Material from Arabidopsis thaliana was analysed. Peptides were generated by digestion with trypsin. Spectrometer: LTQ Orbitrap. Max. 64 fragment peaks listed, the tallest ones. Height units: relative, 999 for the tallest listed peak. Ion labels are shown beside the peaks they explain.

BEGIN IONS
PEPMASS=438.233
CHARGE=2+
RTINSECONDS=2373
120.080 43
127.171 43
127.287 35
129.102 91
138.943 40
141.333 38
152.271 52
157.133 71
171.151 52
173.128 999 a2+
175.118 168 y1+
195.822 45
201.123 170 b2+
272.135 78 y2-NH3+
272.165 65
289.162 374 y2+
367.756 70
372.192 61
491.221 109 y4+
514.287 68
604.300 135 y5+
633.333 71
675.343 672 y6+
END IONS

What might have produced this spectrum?
SIALSDNR
How sure: 0.99
Close rivals: none close